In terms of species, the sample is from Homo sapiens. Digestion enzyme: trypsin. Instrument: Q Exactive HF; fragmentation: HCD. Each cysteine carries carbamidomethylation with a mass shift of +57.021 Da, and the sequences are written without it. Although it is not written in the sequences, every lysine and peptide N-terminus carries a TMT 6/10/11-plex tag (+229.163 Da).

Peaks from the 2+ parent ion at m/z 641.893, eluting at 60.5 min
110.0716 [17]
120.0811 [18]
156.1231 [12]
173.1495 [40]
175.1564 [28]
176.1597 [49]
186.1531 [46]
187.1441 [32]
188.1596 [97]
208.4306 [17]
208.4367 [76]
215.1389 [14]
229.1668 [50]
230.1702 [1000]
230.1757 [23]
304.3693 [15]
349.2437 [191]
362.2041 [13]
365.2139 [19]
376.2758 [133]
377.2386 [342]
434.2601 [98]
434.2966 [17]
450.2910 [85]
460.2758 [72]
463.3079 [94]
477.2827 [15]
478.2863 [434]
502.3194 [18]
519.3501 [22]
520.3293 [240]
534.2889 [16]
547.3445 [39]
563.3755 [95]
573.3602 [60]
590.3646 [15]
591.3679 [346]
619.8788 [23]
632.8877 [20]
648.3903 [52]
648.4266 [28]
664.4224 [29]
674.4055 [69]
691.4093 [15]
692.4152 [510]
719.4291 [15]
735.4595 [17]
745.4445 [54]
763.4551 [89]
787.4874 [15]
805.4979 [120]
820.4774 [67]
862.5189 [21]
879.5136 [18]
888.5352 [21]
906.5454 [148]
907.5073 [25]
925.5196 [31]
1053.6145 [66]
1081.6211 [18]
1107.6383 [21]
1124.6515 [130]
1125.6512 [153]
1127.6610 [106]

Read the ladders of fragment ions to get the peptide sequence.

Precursor neutral mass is 1281.771 Da (m/z 641.893, charge state 2+).

y ions, from the C-terminus, starting at water plus a proton (19.018):
y1 376.2758: +357.2580 = K(+229.16)
y2 463.3079: +87.0321 = S
y3 520.3293: +57.0214 = G
y(n) 805.4979: +285.1686 = a stretch of undetermined residues
y(n) 906.5454: +101.0475 = T
What remains between the final y ion and the whole peptide (MH+)? 376.23 = F with the terminal +229.16

Start at 1.007 (a proton) and follow the b series from the N-terminus:
b1 377.2386: +376.2313 = F with the terminal +229.16
b2 478.2863: +101.0477 = T
b3 591.3679: +113.0816 = L/I
b4 692.4152: +101.0473 = T
b5 763.4551: +71.0399 = A
b6 820.4774: +57.0223 = G
b7 907.5073: +87.0299 = S
From the last b ion up to MH+ less water: 357.26 = K(+229.16)

So the match is FTITAGSK, and its mass works out to 1281.770 Da. Caveat: nothing in these steps tells L from I.

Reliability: 99%
Labelled peaks: 120.0811 = imm(F) | 187.1441 = int TI-CO | 215.1389 = int TI | 230.1702 = intact tag | 349.2437 = a1 | 376.2758 = y1 | 377.2386 = b1 | 450.2910 = a2 | 460.2758 = b2-H2O | 463.3079 = y2 | 478.2863 = b2 | 502.3194 = y3-H2O | 520.3293 = y3 | 563.3755 = a3 | 573.3602 = b3-H2O | 591.3679 = b3 | 632.8877 = precursor-H2O++ | 664.4224 = a4 | 674.4055 = b4-H2O | 692.4152 = b4 | 735.4595 = a5 | 745.4445 = b5-H2O | 763.4551 = b5 | 787.4874 = y6-H2O | 805.4979 = y6 | 820.4774 = b6 | 879.5136 = a7 | 888.5352 = y7-H2O | 906.5454 = y7 | 907.5073 = b7